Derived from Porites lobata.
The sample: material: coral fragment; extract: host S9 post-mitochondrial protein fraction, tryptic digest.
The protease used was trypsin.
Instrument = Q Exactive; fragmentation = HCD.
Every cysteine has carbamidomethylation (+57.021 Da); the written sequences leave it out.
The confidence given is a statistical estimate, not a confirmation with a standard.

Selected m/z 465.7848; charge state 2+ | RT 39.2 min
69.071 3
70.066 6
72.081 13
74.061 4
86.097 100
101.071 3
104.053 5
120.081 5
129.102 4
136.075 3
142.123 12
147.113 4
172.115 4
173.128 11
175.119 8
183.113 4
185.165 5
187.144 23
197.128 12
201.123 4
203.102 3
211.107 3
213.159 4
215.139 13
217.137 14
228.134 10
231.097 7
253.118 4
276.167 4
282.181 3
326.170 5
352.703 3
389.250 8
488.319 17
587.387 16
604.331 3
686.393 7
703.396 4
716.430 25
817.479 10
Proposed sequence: ITEVVITR
Conf.: 0.99
Modifications: none | Molecular formula: C41H75N11O13 | Monoisotopic mass: 929.5546 Da | Share of listed intensity explained: 70% | Bond coverage: 7 of 7 | From protein: FERM domain-containing protein (PLOB_00004995, A0ABN8QDV3) | Stretches of unproven order: none
Ions assigned:
69.071 3 ?
70.066 6 ?
72.081 13 Imm-V
74.061 4 Imm-T
86.097 100 Imm-L/I
101.071 3 ?
104.053 5 ?
120.081 5 ?
129.102 4 ?
136.075 3 ?
142.123 12 ?
147.113 4 ?
172.115 4 ?
173.128 11 ?
175.119 8 y1
183.113 4 ?
185.165 5 internal-VI-CO
187.144 23 a2
197.128 12 b2-H2O
201.123 4 ?
203.102 3 internal-TE-CO
211.107 3 ?
213.159 4 internal-VI
215.139 13 b2
217.137 14 ?
228.134 10 ?
231.097 7 internal-TE
253.118 4 ?
276.167 4 y2
282.181 3 ?
326.170 5 b3-H2O
352.703 3 ?
389.250 8 y3
488.319 17 y4
587.387 16 y5
604.331 3 ?
686.393 7 ?
703.396 4 ?
716.430 25 y6
817.479 10 y7